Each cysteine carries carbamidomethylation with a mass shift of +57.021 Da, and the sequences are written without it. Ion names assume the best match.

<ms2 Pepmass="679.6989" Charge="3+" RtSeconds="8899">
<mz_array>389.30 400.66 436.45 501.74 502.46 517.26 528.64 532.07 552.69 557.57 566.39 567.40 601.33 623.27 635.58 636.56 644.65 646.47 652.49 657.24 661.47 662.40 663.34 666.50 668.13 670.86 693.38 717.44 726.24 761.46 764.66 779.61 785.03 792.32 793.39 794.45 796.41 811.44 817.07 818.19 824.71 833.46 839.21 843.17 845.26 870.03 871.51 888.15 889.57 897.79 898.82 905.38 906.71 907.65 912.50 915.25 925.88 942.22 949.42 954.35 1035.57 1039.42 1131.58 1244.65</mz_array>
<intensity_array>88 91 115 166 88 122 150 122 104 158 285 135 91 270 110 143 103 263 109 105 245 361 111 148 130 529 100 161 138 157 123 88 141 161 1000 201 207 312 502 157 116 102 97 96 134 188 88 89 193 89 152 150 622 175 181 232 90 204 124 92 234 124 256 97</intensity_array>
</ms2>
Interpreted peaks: 389.30 (y3) | 501.74 (b9^2) | 517.26 (y4) | 601.33 (b5-17 or y10-18^2) | 646.47 (y5) | 717.44 (b6) | 793.39 (y6) | 794.45 (y6 13C) | 898.82 (y15^2) | 906.71 (b15^2 or y7) | 942.22 (b16^2) | 1035.57 (y8) | 1131.58 (b10) | 1244.65 (b11)
Putative IDs:
#1 QLNYVVTAIEIFEQYAK[+8.0142] | confident
Modifications: a heavy SILAC label on K17
Chemical formula: C89[13C]6H145N19[15N]2O28
Theoretical neutral mass: 2036.0710 Da
Precursor error: +1.9 ppm
Taxon: Staphylococcus aureus
Precursor neutral mass: 2036.075 Da
Stretches of unproven order: Q1-L2, N3-V6, T7-I9, Y15-A16

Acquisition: The biological material was derived from Staphylococcus aureus subsp. aureus str. Newman. Proteolytic enzyme: trypsin. The peptide ions were fragmented by CID. Expect fragment mass errors of up to 0.5 m/z.